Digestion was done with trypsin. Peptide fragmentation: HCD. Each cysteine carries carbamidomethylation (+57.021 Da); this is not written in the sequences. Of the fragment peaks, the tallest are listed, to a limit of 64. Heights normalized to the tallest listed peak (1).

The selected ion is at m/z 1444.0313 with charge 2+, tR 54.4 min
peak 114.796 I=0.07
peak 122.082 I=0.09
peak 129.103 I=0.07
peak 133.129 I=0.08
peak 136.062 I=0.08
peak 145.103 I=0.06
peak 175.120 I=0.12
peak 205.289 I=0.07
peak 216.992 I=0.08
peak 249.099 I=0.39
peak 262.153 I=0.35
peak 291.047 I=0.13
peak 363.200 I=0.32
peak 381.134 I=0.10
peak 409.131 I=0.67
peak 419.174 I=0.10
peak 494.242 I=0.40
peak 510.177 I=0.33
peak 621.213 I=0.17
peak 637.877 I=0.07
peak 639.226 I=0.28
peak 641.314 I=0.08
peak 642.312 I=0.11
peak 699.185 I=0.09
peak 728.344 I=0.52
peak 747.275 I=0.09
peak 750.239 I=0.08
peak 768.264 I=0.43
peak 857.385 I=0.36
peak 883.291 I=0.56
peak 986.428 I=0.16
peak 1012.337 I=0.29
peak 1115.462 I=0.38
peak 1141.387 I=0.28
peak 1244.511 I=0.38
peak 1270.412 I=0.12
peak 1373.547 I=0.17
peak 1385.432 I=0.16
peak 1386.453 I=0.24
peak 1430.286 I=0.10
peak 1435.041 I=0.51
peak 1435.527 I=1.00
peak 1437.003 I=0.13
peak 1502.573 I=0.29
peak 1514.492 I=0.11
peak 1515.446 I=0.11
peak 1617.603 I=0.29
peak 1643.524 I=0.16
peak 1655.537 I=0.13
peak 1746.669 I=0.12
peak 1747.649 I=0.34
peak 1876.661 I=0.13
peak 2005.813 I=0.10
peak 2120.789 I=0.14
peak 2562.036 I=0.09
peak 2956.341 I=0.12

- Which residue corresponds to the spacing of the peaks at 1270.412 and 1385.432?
  Subtraction gives 115.020, which matches the residue mass of aspartate (D) (115.027).

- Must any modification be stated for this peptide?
  Yes. The peptide carries the following: cyclisation to pyroglutamate on the N-terminus.

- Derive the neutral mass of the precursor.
  2886.048 Da, the result of (m/z minus 1.00728) times 2.

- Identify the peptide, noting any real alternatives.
  (pyro)-QHCTEEDEEEDEEEEEESFMTSR - firm

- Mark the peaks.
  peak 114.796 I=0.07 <?>
peak 122.082 I=0.09 <?>
peak 129.103 I=0.07 <?>
peak 133.129 I=0.08 <?>
peak 136.062 I=0.08 <?>
peak 145.103 I=0.06 <?>
peak 175.120 I=0.12 <y1>
peak 205.289 I=0.07 <?>
peak 216.992 I=0.08 <?>
peak 249.099 I=0.39 <b2>
peak 262.153 I=0.35 <y2>
peak 291.047 I=0.13 <?>
peak 363.200 I=0.32 <y3>
peak 381.134 I=0.10 <a3>
peak 409.131 I=0.67 <b3>
peak 419.174 I=0.10 <?>
peak 494.242 I=0.40 <y4>
peak 510.177 I=0.33 <b4>
peak 621.213 I=0.17 <b5-18>
peak 637.877 I=0.07 <?>
peak 639.226 I=0.28 <b5>
peak 641.314 I=0.08 <y5>
peak 642.312 I=0.11 <?>
peak 699.185 I=0.09 <?>
peak 728.344 I=0.52 <y6>
peak 747.275 I=0.09 <?>
peak 750.239 I=0.08 <?>
peak 768.264 I=0.43 <b6>
peak 857.385 I=0.36 <y7>
peak 883.291 I=0.56 <b7>
peak 986.428 I=0.16 <y8>
peak 1012.337 I=0.29 <b8>
peak 1115.462 I=0.38 <y9>
peak 1141.387 I=0.28 <b9>
peak 1244.511 I=0.38 <y10>
peak 1270.412 I=0.12 <b10>
peak 1373.547 I=0.17 <y11>
peak 1385.432 I=0.16 <b11>
peak 1386.453 I=0.24 <?>
peak 1430.286 I=0.10 <?>
peak 1435.041 I=0.51 <prec-18^2>
peak 1435.527 I=1.00 <prec-17^2>
peak 1437.003 I=0.13 <?>
peak 1502.573 I=0.29 <?>
peak 1514.492 I=0.11 <b12>
peak 1515.446 I=0.11 <?>
peak 1617.603 I=0.29 <y13>
peak 1643.524 I=0.16 <b13>
peak 1655.537 I=0.13 <?>
peak 1746.669 I=0.12 <y14>
peak 1747.649 I=0.34 <?>
peak 1876.661 I=0.13 <?>
peak 2005.813 I=0.10 <?>
peak 2120.789 I=0.14 <?>
peak 2562.036 I=0.09 <?>
peak 2956.341 I=0.12 <?>

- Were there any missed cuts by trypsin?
  Missed sites: 0.

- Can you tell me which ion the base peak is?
  The peak at m/z 1435.527 is prec-17^2: the whole peptide after loss of ammonia.

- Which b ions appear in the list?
  b2, b3, b4, b5, b6, b7, b8, b9, b10, b11, b12 and b13.

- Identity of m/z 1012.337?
  Peak at m/z 1012.337, assigned b8: the first 8 residues (QHCTEEDE), charge 1+.